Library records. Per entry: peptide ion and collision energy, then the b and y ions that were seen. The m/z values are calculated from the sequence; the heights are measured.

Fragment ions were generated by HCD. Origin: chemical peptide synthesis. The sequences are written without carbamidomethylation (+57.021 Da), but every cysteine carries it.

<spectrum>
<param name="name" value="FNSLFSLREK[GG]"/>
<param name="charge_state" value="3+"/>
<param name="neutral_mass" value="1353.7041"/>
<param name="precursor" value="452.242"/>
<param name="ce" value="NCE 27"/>
<mass_to_charge>261.16 262.12 349.15 373.71 447.25 462.23 503.79 546.30 547.30 659.38 746.42 893.48 1006.57</mass_to_charge>
<relInt>0.180 0.660 0.190 0.050 0.400 0.050 0.050 0.190 0.230 0.320 0.960 1.000 0.070</relInt>
<annotation>"y1+" "b2+" "b3+" "y5++" "y6++" "b4+" "y7++" "y3+" "y8++" "y4+" "y5+" "y6+" "y7+"</annotation>
</spectrum>

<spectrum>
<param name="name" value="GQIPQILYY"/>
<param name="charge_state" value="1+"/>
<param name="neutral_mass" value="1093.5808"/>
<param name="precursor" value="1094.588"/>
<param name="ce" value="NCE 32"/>
<mass_to_charge>186.09 299.17 345.14 396.22 524.28 571.31 637.37 750.45 796.42 909.51 913.51</mass_to_charge>
<relInt>0.606 0.455 0.242 0.121 0.515 0.061 1.000 0.333 0.758 0.061 0.121</relInt>
<annotation>"b2+" "b3+" "y2+" "b4+" "b5+" "y4+" "b6+" "b7+" "y6+" "y7+" "b8+"</annotation>
</spectrum>

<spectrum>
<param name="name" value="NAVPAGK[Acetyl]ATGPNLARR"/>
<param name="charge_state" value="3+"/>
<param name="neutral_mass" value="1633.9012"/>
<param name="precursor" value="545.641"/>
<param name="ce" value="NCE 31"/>
<mass_to_charge>186.09 285.16 591.84 627.36 675.88 725.42</mass_to_charge>
<relInt>0.080 0.110 0.040 0.040 1.000 0.070</relInt>
<annotation>"b2+" "b3+" "y11++" "y12++" "y13++" "y14++"</annotation>
</spectrum>

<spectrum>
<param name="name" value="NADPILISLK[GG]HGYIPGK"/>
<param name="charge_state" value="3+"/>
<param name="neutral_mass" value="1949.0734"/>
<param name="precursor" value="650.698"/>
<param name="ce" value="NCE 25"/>
<mass_to_charge>147.11 186.09 204.13 301.11 301.19 386.21 414.27 507.28 511.25 563.82 577.33 607.34 624.34 634.36 663.88 720.42 737.42 771.41 776.96 825.49 873.98 883.00 918.52 1013.55 1213.67 1326.75</mass_to_charge>
<relInt>0.040 0.500 0.010 0.230 0.430 0.010 0.030 0.010 0.010 0.030 0.040 0.130 0.020 0.040 0.140 0.210 0.020 0.050 0.060 1.000 0.010 0.560 0.070 0.030 0.040 0.020</relInt>
<annotation>"y1+" "b2+" "y2+" "b3+" "y3+" "y7++" "y4+" "y8++" "b5+" "y9++" "y5+" "y10++" "b6+" "y6+" "y11++" "y12++" "b7+" "y7+" "y13++" "y14++" "b15++" "y15++" "y16++" "y8+" "y10+" "y11+"</annotation>
</spectrum>

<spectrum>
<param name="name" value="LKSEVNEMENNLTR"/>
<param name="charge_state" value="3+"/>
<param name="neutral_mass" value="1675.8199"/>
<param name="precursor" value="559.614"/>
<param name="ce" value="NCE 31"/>
<mass_to_charge>175.12 242.19 276.17 309.17 336.19 389.25 400.71 458.26 503.29 557.33 617.34 671.37 701.34 746.38 800.41 877.42 931.46 1006.46 1060.50</mass_to_charge>
<relInt>0.150 0.130 0.340 0.020 0.020 0.200 0.060 0.050 0.250 0.110 0.710 0.140 0.030 1.000 0.410 0.330 0.080 0.080 0.040</relInt>
<annotation>"y1+" "b2+" "y2+" "y5++" "b6++" "y3+" "b7++" "b4+" "y4+" "b5+" "y5+" "b6+" "b12++" "y6+" "b7+" "y7+" "b8+" "y8+" "b9+"</annotation>
</spectrum>

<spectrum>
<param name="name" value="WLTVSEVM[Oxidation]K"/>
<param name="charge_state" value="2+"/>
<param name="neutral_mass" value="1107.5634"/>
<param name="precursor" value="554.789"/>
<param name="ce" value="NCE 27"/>
<mass_to_charge>147.11 294.15 300.17 393.22 401.22 522.26 609.29 708.36 809.41 922.49</mass_to_charge>
<relInt>0.070 0.080 0.260 0.060 0.060 0.050 0.240 0.180 1.000 0.170</relInt>
<annotation>"y1+" "y2+" "b2+" "y3+" "b3+" "y4+" "y5+" "y6+" "y7+" "y8+"</annotation>
</spectrum>

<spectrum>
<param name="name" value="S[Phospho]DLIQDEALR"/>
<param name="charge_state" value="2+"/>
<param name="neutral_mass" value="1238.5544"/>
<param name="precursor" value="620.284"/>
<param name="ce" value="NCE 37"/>
<mass_to_charge>175.12 283.03 288.20 359.24 396.12 488.28 603.31 731.37 844.45 957.54</mass_to_charge>
<relInt>0.230 0.110 0.050 0.140 0.230 0.330 0.420 1.000 0.840 0.060</relInt>
<annotation>"y1+" "b2+" "y2+" "y3+" "b3+" "y4+" "y5+" "y6+" "y7+" "y8+"</annotation>
</spectrum>

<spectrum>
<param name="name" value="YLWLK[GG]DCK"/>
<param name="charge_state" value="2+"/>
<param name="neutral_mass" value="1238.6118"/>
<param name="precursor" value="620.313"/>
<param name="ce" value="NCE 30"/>
<mass_to_charge>147.11 277.15 307.14 422.17 463.23 482.24 538.78 576.32 664.31 777.39 818.46 933.48 963.47 1076.56</mass_to_charge>
<relInt>0.040 0.240 0.220 0.130 0.130 0.340 0.070 0.030 0.430 0.520 0.010 0.010 1.000 0.090</relInt>
<annotation>"y1+" "b2+" "y2+" "y3+" "b3+" "y6++" "y7++" "b4+" "y4+" "y5+" "b5+" "b6+" "y6+" "y7+"</annotation>
</spectrum>

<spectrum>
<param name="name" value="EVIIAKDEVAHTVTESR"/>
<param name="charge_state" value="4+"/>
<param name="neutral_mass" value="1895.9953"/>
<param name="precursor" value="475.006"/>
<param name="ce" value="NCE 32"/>
<mass_to_charge>175.12 229.12 262.15 296.16 342.20 391.19 415.21 450.73 457.90 469.26 481.58 492.24 499.28 500.26 519.27 556.97 564.79 589.99 591.31 622.30 686.35 692.36 703.39 721.87 778.41 829.42 900.45 999.52 1128.56 1243.59</mass_to_charge>
<relInt>0.200 0.320 0.660 0.020 0.020 0.200 0.310 0.160 0.300 0.050 0.650 0.650 0.030 0.120 0.650 0.170 0.160 0.020 0.560 1.000 0.640 0.870 0.020 0.930 0.130 0.310 0.240 0.070 0.030 0.050</relInt>
<annotation>"y1+" "b2+" "y2+" "y5++" "b3+" "y3+" "y7++" "y8++" "y12+++" "b13+++" "y13+++" "y4+" "b9++" "y9++" "y14+++" "y15+++" "y10++" "y16+++" "y5+" "y11++" "y12++" "y6+" "b13++" "y13++" "y14++" "y7+" "y8+" "y9+" "y10+" "y11+"</annotation>
</spectrum>

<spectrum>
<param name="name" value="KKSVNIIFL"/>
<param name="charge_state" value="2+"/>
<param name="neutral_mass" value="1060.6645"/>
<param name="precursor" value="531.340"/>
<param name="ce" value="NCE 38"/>
<mass_to_charge>132.10 257.20 279.17 335.72 392.25 443.30 557.34 670.42 783.51 930.58</mass_to_charge>
<relInt>0.300 0.200 0.840 0.060 0.030 0.090 0.270 1.000 0.330 0.070</relInt>
<annotation>"y1+" "b2+" "y2+" "b6++" "y3+" "b4+" "b5+" "b6+" "b7+" "b8+"</annotation>
</spectrum>

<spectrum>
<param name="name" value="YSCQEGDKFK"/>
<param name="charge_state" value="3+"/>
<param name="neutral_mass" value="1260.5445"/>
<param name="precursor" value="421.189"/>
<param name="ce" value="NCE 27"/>
<mass_to_charge>147.11 251.10 294.18 297.67 411.13 422.28 426.22 506.23 537.30 539.19 549.75 594.32 723.37 851.43</mass_to_charge>
<relInt>0.082 0.096 0.096 0.055 0.014 0.096 0.027 0.411 0.027 0.027 1.000 0.205 0.164 0.110</relInt>
<annotation>"y1+" "b2+" "y2+" "y5++" "b3+" "y3+" "y7++" "y8++" "y4+" "b4+" "y9++" "y5+" "y6+" "y7+"</annotation>
</spectrum>

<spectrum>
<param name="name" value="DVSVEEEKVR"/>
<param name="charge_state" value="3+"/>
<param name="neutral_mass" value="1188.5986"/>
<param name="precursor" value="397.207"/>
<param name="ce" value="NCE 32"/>
<mass_to_charge>175.12 215.10 274.19 395.21 402.28 444.74 488.26 531.32 660.37 789.41</mass_to_charge>
<relInt>0.318 0.136 0.136 0.159 0.159 0.114 0.227 0.273 0.432 1.000</relInt>
<annotation>"y1+" "b2+" "y2+" "y6++" "y3+" "y7++" "y8++" "y4+" "y5+" "y6+"</annotation>
</spectrum>